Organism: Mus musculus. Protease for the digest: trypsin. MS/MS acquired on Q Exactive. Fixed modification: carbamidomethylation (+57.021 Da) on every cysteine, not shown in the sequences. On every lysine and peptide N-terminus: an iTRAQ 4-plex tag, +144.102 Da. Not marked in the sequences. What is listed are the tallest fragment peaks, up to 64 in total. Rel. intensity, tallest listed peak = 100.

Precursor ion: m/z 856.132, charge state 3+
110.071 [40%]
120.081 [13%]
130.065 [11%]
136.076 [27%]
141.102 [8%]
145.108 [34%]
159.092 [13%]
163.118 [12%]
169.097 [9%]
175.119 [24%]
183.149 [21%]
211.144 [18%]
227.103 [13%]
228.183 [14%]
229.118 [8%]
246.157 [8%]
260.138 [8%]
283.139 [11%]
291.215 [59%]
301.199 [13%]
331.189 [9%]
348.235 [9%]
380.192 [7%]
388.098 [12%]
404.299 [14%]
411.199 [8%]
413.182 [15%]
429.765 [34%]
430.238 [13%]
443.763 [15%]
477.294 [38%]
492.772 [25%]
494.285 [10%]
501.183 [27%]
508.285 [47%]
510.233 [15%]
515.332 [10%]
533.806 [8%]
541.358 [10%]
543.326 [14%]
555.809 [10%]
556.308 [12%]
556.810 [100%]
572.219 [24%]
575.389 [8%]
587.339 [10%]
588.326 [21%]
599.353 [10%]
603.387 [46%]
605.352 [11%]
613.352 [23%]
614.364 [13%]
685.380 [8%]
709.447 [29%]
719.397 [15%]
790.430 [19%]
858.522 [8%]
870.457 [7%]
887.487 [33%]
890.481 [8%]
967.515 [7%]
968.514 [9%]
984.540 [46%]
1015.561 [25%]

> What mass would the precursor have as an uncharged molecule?
The value is 2565.374 Da, the product of (m/z − 1.00728) and 3.

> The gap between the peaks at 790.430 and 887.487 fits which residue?
Taking the difference yields 97.057, in agreement with proline (P), residue mass 97.053.

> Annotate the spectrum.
[(556.81, "b6 2+"), (291.22, "y1"), (508.29, "b5 2+"), (984.54, "y7"), (603.39, "b2"), (477.29, "y2"), (145.11, "cleaved tag"), (887.49, "y6"), (492.77, "y7 2+"), (1015.56, "b5"), (613.35, "b7 2+"), (183.15, "internal PL-CO"), (588.33, "y3-NH3"), (790.43, "y5"), (211.14, "internal PL"), (719.40, "y4"), (443.76, "b4 2+"), (413.18, "internal PWE"), (510.23, "internal PWEP"), (227.10, "internal EP"), (159.09, "W immonium"), (605.35, "y3"), (283.14, "internal PAN"), (587.34, "y3-H2O"), (169.10, "internal PA"), (968.51, "y7-NH3 iso1"), (331.19, "b1"), (575.39, "a2"), (685.38, "internal KPWE"), (411.20, "internal PANQ"), (141.10, "internal PA-CO"), (229.12, "internal VE"), (967.52, "y7-NH3"), (870.46, "y6-NH3"), (380.19, "internal PPAN")]

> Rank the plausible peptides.
WKPWEPLVEEPPANQWK 99%